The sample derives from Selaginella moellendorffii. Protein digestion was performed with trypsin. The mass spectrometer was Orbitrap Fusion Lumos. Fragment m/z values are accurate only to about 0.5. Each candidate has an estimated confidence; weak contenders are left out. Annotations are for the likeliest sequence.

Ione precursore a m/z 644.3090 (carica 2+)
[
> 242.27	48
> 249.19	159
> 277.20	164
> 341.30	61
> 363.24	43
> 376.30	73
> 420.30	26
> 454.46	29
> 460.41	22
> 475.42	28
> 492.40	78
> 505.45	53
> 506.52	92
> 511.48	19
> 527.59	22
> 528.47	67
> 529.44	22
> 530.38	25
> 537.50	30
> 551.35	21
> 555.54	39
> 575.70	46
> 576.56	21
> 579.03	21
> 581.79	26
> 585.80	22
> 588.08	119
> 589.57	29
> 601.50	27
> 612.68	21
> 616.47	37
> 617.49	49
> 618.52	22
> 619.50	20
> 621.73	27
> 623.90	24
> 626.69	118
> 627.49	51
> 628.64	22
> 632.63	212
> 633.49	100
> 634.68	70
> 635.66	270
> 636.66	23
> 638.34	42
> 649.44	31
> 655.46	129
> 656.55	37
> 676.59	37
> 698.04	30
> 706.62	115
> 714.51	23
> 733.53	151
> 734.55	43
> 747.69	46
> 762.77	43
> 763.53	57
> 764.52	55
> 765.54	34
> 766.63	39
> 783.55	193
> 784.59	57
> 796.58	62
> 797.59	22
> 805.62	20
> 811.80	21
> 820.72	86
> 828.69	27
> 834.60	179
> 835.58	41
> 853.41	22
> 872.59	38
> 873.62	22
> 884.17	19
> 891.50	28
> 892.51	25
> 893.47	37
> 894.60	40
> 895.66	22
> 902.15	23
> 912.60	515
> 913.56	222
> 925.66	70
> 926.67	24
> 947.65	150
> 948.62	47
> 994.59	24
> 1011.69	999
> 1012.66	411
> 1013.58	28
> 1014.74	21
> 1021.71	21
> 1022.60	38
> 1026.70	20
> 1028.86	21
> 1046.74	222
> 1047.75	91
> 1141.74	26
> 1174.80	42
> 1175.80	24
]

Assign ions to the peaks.
a2 249.19, b2 277.20, b3 376.30, y4 492.40, b4 505.45, y8²⁺ 506.52, y9²⁺ 588.08, b5-NH3 616.47, b5 633.49, prec-H2O²⁺ 635.66, y5 655.46, y5 M+1 656.55, y6 783.55, y6 M+1 784.59, b6 796.58, b6 M+1 797.59, y7-H2O 894.60, y7-H2O M+1 895.66, y7 912.60, y7 M+1 913.56, b7 925.66, b7 M+1 926.67, y8-NH3 994.59, y8 1011.69, y8 M+1 1012.66, b8 1026.70, b9 1141.74

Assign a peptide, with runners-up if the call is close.
* LYVEQYETDK (prob. 99%)

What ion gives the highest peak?
The signal at m/z 1011.69 corresponds to y8, namely the last 8 residues (VEQYETDK), charge 1+.

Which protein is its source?
phosphoglucomutase (alpha-D-glucose-1,6-bisphosphate-dependent) (SELMODRAFT_81154, D8R0Q3), residues 521 to 530 (not unique: other genes encoding it, 1).

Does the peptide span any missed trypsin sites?
The peptide contains none.

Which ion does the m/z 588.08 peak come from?
m/z 588.08 = y9²⁺; the last 9 residues (YVEQYETDK), charge 2+.